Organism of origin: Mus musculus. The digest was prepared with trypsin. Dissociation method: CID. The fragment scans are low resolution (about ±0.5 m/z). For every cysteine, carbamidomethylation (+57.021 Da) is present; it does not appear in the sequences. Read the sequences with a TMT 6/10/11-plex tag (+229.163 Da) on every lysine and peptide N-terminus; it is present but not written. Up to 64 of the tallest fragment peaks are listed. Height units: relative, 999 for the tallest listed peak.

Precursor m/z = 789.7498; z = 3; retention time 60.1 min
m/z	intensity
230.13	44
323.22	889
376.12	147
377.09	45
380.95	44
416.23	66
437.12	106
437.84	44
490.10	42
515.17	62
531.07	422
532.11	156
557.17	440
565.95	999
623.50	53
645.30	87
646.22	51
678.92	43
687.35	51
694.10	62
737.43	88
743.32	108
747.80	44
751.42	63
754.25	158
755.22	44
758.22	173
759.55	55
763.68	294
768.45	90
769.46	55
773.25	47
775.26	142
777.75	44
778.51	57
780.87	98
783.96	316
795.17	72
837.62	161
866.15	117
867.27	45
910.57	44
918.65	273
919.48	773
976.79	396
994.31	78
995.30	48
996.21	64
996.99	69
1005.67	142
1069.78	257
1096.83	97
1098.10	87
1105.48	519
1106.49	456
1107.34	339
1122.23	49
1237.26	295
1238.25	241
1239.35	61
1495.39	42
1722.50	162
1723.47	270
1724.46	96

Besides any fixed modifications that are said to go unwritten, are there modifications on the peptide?
Negative.

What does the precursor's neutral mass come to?
Neutral mass: 2366.228 Da; formula: (m/z − 1.00728) × 3.

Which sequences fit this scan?
WDYTAQQDQELDIRK - 99%

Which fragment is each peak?
376.12 is y1+ | 532.11 is y2+ | 645.30 is y3+ | 323.22 is y3++ | 437.12 is y5++ | 565.95 is y7++ | 687.35 is y9++ | 751.42 is y10++ | 837.62 is y12++ | 919.48 is y13++ | 976.79 is y14++ | 531.07 is b2+ | 694.10 is b3+ | 795.17 is b4+ | 866.15 is b5+ | 994.31 is b6+ | 1122.23 is b7+ | 1237.26 is b8+ | 747.80 is b10++ | 1722.50 is b12+ | 996.21 is b14++ | 515.17 is y2-NH3+ | 743.32 is y4-NH3+ | 777.75 is y11-H2O++ | 377.09 is y1+ M+1 | 867.27 is b5+ M+1 | 995.30 is b6+ M+1 | 1238.25 is b8+ M+1

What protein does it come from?
Cytoplasmic protein NCK2 (Nck2, O55033), residues 11 to 25.